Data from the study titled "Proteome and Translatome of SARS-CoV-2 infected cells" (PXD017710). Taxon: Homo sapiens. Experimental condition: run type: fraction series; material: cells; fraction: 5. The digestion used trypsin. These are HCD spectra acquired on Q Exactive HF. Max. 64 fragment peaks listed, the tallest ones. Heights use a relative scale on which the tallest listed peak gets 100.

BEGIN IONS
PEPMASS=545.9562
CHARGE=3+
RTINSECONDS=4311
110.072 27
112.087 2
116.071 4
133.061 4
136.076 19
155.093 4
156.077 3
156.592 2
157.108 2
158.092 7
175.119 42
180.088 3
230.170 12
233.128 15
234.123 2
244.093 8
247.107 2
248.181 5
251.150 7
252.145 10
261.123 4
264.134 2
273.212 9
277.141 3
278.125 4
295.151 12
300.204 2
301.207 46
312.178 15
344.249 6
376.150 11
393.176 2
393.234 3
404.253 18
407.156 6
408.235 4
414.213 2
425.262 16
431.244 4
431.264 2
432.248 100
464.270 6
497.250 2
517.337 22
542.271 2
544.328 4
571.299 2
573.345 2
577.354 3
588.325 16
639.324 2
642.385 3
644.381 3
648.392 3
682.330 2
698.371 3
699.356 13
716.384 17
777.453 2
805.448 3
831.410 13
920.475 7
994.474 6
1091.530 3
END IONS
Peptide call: [+229.1629]-AMLPYDQYLHR
Chance of being right: 0.99
Modified residues: a TMT 6/10/11-plex tag on the N-terminus; Formula: C72[13C]4H115N18[15N]O19S; Monoisotopic mass: 1634.8442 Da; Explained intensity: 84%; Cleavages seen: 10 of 10; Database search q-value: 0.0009; Protein: Glucose-6-phosphate isomerase (GPI, P06744); Protein's organism: Homo sapiens; Observed mass: 1634.847 Da; Cleavage: one end was not made by the enzyme; Residues whose order the peaks leave open: none
Matched peaks:
175.119: y1
312.178: y2
156.592: y2²⁺
425.262: y3
588.325: y4
716.384: y5
831.410: y6
994.474: y7
1091.530: y8
301.207: b1
432.248: b2
642.385: b4
805.448: b5
920.475: b6
157.108: y1-H2O
158.092: y1-NH3
295.151: y2-NH3
408.235: y3-NH3
571.299: y4-NH3
699.356: y5-NH3
273.212: a1
404.253: a2
517.337: a3
777.453: a5
233.128: int(PY-CO)
244.093: int(DQ)
251.150: int(LH)
261.123: int(PY)
376.150: int(PYD)
407.156: int(YDQ)
414.213: int(YLH)
542.271: int(QYLH)
110.072: imm H
112.087: imm R-NH3
136.076: imm Y
230.170: tag ion